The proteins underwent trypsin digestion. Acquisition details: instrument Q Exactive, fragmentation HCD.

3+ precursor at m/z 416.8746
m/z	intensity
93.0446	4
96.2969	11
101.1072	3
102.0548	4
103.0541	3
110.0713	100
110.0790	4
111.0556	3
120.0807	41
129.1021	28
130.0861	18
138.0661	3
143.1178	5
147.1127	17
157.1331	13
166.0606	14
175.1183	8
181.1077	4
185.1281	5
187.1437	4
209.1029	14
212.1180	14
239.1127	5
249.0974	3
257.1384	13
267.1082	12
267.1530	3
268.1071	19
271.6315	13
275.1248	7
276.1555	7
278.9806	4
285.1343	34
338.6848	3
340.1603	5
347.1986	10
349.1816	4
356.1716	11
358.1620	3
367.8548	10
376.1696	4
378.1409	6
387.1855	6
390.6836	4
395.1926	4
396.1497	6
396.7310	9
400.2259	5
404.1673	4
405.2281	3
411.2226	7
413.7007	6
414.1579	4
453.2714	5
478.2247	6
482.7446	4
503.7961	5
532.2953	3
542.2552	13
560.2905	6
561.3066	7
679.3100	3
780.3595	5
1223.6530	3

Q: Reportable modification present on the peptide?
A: No, none to report.

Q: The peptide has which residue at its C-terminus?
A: Lysine, K.

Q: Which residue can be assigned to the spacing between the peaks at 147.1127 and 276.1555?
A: Measured gap 129.0428 versus residue mass 129.0426: a match to glutamate (E).

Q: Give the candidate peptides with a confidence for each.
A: FHALTHHEEK
Confidence: 0.99

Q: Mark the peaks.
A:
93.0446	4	?
96.2969	11	?
101.1072	3	K immonium
102.0548	4	E immonium
103.0541	3	?
110.0713	100	H immonium
110.0790	4	?
111.0556	3	?
120.0807	41	F immonium
129.1021	28	y1-H2O+
130.0861	18	y1-NH3+
138.0661	3	?
143.1178	5	?
147.1127	17	y1+
157.1331	13	internal AL-CO
166.0606	14	?
175.1183	8	?
181.1077	4	internal HA-CO
185.1281	5	internal AL
187.1437	4	?
209.1029	14	internal HA
212.1180	14	?
239.1127	5	internal TH
249.0974	3	internal HE-H2O
257.1384	13	a2+
267.1082	12	internal HE
267.1530	3	?
268.1071	19	?
271.6315	13	y4++
275.1248	7	internal HH
276.1555	7	y2+
278.9806	4	?
285.1343	34	b2+
338.6848	3	?
340.1603	5	y5++
347.1986	10	?
349.1816	4	?
356.1716	11	b3+
358.1620	3	internal THH-H2O
367.8548	10	y9+++
376.1696	4	internal THH
378.1409	6	internal HEE-H2O
387.1855	6	y3-H2O+
390.6836	4	y6++
395.1926	4	?
396.1497	6	internal HEE
396.7310	9	?
400.2259	5	?
404.1673	4	internal HHE
405.2281	3	?
411.2226	7	?
413.7007	6	?
414.1579	4	?
453.2714	5	?
478.2247	6	b8-H2O++
482.7446	4	y8++
503.7961	5	?
532.2953	3	?
542.2552	13	y4+
560.2905	6	?
561.3066	7	?
679.3100	3	y5+
780.3595	5	y6+
1223.6530	3	?